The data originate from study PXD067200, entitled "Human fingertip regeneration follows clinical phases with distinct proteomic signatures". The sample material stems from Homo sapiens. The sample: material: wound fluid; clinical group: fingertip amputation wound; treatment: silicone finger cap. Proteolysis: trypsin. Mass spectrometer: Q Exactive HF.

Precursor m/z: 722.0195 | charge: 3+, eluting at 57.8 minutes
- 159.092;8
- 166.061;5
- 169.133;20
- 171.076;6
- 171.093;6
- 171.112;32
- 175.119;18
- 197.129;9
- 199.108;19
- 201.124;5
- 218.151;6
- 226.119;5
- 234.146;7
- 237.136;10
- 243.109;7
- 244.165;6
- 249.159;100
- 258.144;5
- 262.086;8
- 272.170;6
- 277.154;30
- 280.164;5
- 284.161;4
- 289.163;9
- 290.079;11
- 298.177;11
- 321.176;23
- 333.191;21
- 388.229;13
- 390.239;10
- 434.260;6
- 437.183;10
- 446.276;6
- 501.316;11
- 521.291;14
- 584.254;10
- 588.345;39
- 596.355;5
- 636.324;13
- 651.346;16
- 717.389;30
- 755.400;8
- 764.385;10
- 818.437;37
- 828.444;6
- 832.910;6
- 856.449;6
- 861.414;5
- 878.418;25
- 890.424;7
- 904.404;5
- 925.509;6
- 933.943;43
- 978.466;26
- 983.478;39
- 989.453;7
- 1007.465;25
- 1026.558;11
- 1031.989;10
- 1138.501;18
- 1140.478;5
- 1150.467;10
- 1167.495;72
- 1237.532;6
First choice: TPVSDRVTK[+42.0106]C[+57.0215]C[+57.0215]TESLVNR
Estimated probability: 90%
Modifications: acetylation on K9, carbamidomethylation on C10 and carbamidomethylation on C11 | Molecular formula: C87H150N28O32S2 | Share of listed intensity explained: 46% | Bonds covered: 16 of 17 | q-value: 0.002 | Protein's organism: Homo sapiens
Peaks accounted for:
- 159.092;8 (?)
- 166.061;5 (?)
- 169.133;20 (int PV-CO)
- 171.076;6 (?)
- 171.093;6 (?)
- 171.112;32 (a2)
- 175.119;18 (y1)
- 197.129;9 (int PV)
- 199.108;19 (b2)
- 201.124;5 (int VT)
- 218.151;6 (?)
- 226.119;5 (?)
- 234.146;7 (?)
- 237.136;10 (?)
- 243.109;7 (?)
- 244.165;6 (?)
- 249.159;100 (?)
- 258.144;5 (?)
- 262.086;8 (int C[+57.0215]T)
- 272.170;6 (?)
- 277.154;30 (?)
- 280.164;5 (b3-H2O)
- 284.161;4 (int PVS)
- 289.163;9 (y2)
- 290.079;11 (?)
- 298.177;11 (b3)
- 321.176;23 (?)
- 333.191;21 (?)
- 388.229;13 (y3)
- 390.239;10 (?)
- 434.260;6 (?)
- 437.183;10 (?)
- 446.276;6 (?)
- 501.316;11 (y4)
- 521.291;14 (?)
- 584.254;10 (?)
- 588.345;39 (y5)
- 596.355;5 (?)
- 636.324;13 (?)
- 651.346;16 (?)
- 717.389;30 (y6)
- 755.400;8 (b7)
- 764.385;10 (?)
- 818.437;37 (y7)
- 828.444;6 (?)
- 832.910;6 (y13^2)
- 856.449;6 (b8)
- 861.414;5 (?)
- 878.418;25 (?)
- 890.424;7 (y14^2)
- 904.404;5 (?)
- 925.509;6 (?)
- 933.943;43 (y15^2)
- 978.466;26 (y8)
- 983.478;39 (y16^2)
- 989.453;7 (?)
- 1007.465;25 (?)
- 1026.558;11 (b9)
- 1031.989;10 (y17^2)
- 1138.501;18 (y9)
- 1140.478;5 (?)
- 1150.467;10 (?)
- 1167.495;72 (?)
- 1237.532;6 (?)